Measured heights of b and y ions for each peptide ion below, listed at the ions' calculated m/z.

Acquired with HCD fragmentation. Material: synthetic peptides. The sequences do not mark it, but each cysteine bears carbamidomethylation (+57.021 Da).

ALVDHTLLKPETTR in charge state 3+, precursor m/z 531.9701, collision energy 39
<pre>
	175.119[0.23] (y1)
	185.128[0.31] (b2)
	276.167[0.05] (y2)
	284.197[0.01] (b3)
	302.158[0.38] (y5++)
	366.206[0.05] (y6++)
	377.214[0.31] (y3)
	399.224[0.03] (b4)
	422.748[0.01] (y7++)
	479.290[0.01] (y8++)
	506.257[0.24] (y4)
	529.814[0.05] (y9++)
	536.283[0.05] (b5)
	598.343[0.08] (y10++)
	603.310[1.00] (y5)
	637.330[0.10] (b6)
	655.857[0.06] (y11++)
	705.391[0.06] (y12++)
	731.405[0.19] (y6)
	750.414[0.05] (b7)
	761.933[0.01] (y13++)
	844.489[0.17] (y7)
	863.499[0.02] (b8)
	957.573[0.14] (y8)
	1058.620[0.13] (y9)
	1195.679[0.01] (y10)
	1310.706[0.01] (y11)
</pre>

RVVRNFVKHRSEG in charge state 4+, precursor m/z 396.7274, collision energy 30
<pre>
	256.177[0.14] (b2)
	293.141[0.75] (y5++)
	313.198[0.57] (b5++)
	386.732[0.80] (b6++)
	431.599[0.09] (b10+++)
	436.267[0.55] (b7++)
	448.215[0.46] (y4)
	500.314[0.64] (b8++)
	537.278[0.09] (y9++)
	585.274[1.00] (y5)
	713.369[0.27] (y6)
</pre>

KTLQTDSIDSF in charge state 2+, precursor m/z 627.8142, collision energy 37
<pre>
	166.086[1.00] (y1)
	230.150[0.04] (b2)
	253.118[0.47] (y2)
	343.234[0.04] (b3)
	344.187[0.01] (b6++)
	368.145[0.02] (y3)
	444.245[0.01] (b8++)
	471.293[0.05] (b4)
	545.275[0.04] (b10++)
	572.340[0.06] (b5)
	687.367[0.14] (b6)
	774.399[0.27] (b7)
	887.483[0.08] (b8)
	1002.510[0.20] (b9)
</pre>

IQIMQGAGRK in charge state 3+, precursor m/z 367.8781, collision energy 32
<pre>
	147.113[0.11] (y1)
	152.111[0.02] (y2++)
	216.140[0.03] (y4++)
	242.150[0.59] (b2)
	244.651[0.06] (y5++)
	303.214[0.07] (y2)
	308.680[0.07] (y6++)
	355.234[0.20] (b3)
	360.235[0.13] (y3)
	374.200[0.19] (y7++)
	430.742[0.06] (y8++)
	431.272[0.21] (y4)
	478.261[0.03] (b9++)
	488.294[1.00] (y5)
	494.771[0.02] (y9++)
	616.353[0.71] (y6)
	747.393[0.63] (y7)
	860.477[0.04] (y8)
</pre>

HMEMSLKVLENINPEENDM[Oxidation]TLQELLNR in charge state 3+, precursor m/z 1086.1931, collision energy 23
<pre>
	175.119[0.11] (y1)
	269.107[0.31] (b2)
	289.162[0.28] (y2)
	398.149[0.09] (b3)
	402.246[0.24] (y3)
	515.330[0.21] (y4)
	529.190[0.08] (b4)
	599.802[0.05] (b10++)
	616.222[0.04] (b5)
	644.373[0.21] (y5)
	656.823[0.09] (b11++)
	713.365[0.26] (b12++)
	729.306[0.14] (b6)
	770.387[0.62] (b13++)
	772.431[0.26] (y6)
	818.913[0.09] (b14++)
	857.401[0.09] (b7)
	859.407[1.00] (y14++)
	883.434[0.17] (b15++)
	885.515[0.13] (y7)
	916.428[0.17] (y15++)
	956.469[0.13] (b8)
	986.563[0.16] (y8)
	1004.977[0.06] (b17++)
	1029.992[0.08] (y17++)
	1062.490[0.14] (b18++)
	1069.553[0.19] (b9)
	1094.513[0.05] (y18++)
	1133.598[0.10] (y9)
	1136.008[0.05] (b19++)
	1151.055[0.05] (y19++)
	1198.596[0.10] (b10)
	1200.589[0.05] (y20++)
	1243.074[0.06] (b21++)
	1248.625[0.11] (y10)
	1264.637[0.05] (y21++)
	1312.639[0.07] (b11)
	1362.668[0.16] (y11)
	1364.695[0.13] (y23++)
	1425.723[0.13] (b12)
	1428.167[0.05] (b24++)
	1491.711[0.13] (y12)
	1494.736[0.06] (y25++)
	1539.766[0.27] (b13)
	1717.806[0.27] (y14)
	1831.849[0.09] (y15)
</pre>